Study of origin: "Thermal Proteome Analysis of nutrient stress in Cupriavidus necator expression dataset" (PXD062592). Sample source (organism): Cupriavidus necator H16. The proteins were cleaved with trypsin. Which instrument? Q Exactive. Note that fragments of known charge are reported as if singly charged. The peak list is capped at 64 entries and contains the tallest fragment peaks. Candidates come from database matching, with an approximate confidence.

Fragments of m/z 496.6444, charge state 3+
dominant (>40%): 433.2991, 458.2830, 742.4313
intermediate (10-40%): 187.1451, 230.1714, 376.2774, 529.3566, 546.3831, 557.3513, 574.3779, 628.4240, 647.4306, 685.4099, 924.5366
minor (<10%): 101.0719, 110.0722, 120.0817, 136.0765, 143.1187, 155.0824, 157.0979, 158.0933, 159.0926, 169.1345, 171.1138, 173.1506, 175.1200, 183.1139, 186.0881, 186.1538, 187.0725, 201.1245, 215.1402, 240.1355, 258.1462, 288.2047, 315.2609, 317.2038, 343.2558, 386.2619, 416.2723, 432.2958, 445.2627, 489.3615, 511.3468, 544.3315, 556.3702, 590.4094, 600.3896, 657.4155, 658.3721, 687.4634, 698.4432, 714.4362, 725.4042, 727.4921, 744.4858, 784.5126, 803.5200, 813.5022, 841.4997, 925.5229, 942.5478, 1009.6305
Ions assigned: 376.2774: y1; 433.2991: y2; 546.3831: y3; 647.4306: y4; 803.5200: y6; 343.2558: b1; 458.2830: b2; 557.3513: b3; 685.4099: b4; 742.4313: b5; 841.4997: b6; 942.5478: b7; 416.2723: y2-NH3; 725.4042: b5-NH3; 924.5366: b7-H2O; 925.5229: b7-NH3; 315.2609: a1; 529.3566: a3; 657.4155: a4; 714.4362: a5; 813.5022: a6; 143.1187: int IG-CO; 157.0979: int GV; 158.0933: int QG-CO; 171.1138: int IG; 183.1139: int VT-H2O; 186.0881: int QG; 187.1451: int TI-CO; 201.1245: int VT; 215.1402: int TI; 240.1355: int GVT-H2O; 258.1462: int GVT; 101.0719: imm Q; 230.1714: cleaved tag
Proposed peptides: {"(tmt)-IDVQGVTIGK(tmt)": "secure, 99%"}
Elemental formula: C61[13C]8H120N14[15N]2O19; Error: -0.7 ppm; Bonds covered: 9 of 9; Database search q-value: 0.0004; Source protein: Large ribosomal subunit protein uL3 (rplC, Q0K619); Measured neutral mass: 1486.911 Da; Residues whose order the peaks leave open: none